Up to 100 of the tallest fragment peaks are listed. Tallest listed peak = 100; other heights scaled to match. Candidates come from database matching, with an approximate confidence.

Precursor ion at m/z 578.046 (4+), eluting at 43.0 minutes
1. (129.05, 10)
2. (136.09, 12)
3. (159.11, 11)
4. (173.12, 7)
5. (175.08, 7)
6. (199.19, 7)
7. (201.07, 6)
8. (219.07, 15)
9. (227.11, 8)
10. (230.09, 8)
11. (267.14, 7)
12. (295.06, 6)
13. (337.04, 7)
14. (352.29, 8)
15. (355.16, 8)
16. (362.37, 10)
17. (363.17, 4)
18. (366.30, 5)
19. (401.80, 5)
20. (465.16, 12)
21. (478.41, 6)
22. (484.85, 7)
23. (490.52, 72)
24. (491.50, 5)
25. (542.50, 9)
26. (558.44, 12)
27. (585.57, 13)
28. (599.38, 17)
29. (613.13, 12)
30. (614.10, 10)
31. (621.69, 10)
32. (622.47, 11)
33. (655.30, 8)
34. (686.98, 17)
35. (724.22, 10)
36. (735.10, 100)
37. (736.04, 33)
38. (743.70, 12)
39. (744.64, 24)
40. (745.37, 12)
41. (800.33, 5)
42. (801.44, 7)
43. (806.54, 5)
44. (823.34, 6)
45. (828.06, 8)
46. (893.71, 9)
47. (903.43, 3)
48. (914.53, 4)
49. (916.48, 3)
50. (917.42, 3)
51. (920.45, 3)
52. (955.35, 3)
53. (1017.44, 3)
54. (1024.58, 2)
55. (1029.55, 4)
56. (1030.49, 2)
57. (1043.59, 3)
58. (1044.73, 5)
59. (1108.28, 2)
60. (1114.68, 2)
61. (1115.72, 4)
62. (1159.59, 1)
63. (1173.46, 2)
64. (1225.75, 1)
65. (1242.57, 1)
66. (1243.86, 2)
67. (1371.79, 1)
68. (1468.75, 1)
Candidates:
#1 YMTQMSVPEQAELEKLKQR, 99%
Intensity explained: 44%
Cleavages seen: 11 of 18
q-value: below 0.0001
Protein's organism: Mus musculus
Observed mass: 2308.155 Da
Assigned peaks:
  136.09 imm(Y)
  175.08 y1
  267.14 a2
  295.06 b2
  490.52 y12³⁺
  613.13 y10-H2O²⁺
  621.69 y10²⁺
  655.30 b5
  724.22 b6-H2O
  735.10 y12²⁺
  801.44 y6
  823.34 b7-H2O
  828.06 y14²⁺
  893.71 y15²⁺
  914.53 y7
  920.45 b8-H2O
  1043.59 y8
  1114.68 y9
  1242.57 y10
  1371.79 y11
  1468.75 y12

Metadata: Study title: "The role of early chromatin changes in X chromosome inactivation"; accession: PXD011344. Sample origin: Mus musculus. Protease for the digest: trypsin. The measurements used Orbitrap Fusion as the mass spectrometer and HCD for fragmentation. Low-resolution MS/MS; allow 0.5 m/z on fragment masses.